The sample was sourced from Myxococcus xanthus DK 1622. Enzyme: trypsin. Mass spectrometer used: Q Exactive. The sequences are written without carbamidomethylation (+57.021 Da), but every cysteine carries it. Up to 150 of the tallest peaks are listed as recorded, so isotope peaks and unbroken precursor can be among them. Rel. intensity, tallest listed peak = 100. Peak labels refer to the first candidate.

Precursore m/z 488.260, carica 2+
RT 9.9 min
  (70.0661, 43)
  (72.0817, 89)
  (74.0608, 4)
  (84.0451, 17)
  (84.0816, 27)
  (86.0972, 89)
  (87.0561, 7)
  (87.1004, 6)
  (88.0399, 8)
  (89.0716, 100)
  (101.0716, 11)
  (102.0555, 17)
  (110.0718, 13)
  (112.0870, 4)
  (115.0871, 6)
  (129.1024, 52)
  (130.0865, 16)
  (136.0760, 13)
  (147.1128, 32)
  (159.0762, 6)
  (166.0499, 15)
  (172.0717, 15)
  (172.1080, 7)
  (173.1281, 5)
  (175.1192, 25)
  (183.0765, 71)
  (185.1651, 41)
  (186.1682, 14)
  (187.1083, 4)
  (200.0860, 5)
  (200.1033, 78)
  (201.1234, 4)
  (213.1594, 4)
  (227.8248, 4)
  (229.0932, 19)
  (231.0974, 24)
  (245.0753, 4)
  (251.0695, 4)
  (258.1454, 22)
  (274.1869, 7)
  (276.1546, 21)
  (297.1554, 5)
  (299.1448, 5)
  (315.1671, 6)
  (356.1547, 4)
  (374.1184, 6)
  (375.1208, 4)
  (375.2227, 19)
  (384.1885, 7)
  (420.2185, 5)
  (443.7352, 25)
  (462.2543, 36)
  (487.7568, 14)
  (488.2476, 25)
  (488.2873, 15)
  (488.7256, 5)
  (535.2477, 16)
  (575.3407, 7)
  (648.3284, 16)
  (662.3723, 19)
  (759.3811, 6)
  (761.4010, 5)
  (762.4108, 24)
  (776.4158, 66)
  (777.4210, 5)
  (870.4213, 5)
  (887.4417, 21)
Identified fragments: 147.1128: y1 +K; 276.1546: y2 +E; 375.2227: y3 +V; 462.2543: y4 +S; 575.3407: y5 +L; 662.3723: y6 +S; 776.4158: y7 +N; 200.1033: b2 +AQ; 129.1024: y1-H2O; 130.0865: y1-NH3; 258.1454: y2-H2O; 759.3811: y7-NH3; 887.4417: y8-NH3; 443.7352: y8-H2O 2+; 183.0765: b2-NH3; 172.1080: a2; 173.1281: int SL-CO; 187.1083: int SV; 201.1234: int SL; 297.1554: int NSL-H2O; 315.1671: int NSL; 72.0817: immonium V; 84.0451: immonium E-H2O; 84.0816: immonium K-NH3; 86.0972: immonium L/I; 87.0561: immonium N; 101.0716: immonium Q; 102.0555: immonium E; 87.1004: immonium L/I M+1; 777.4210: y7 M+1
Match: AQNSLSVEK
Conf.: 99%
Modifications: none
Theoretical neutral mass: 974.5033 Da
Protein match: Outer membrane protein, OMP85 family (MXAN_6464, Q1CYD6)
Residues: 376-384
Observed mass: 974.505 Da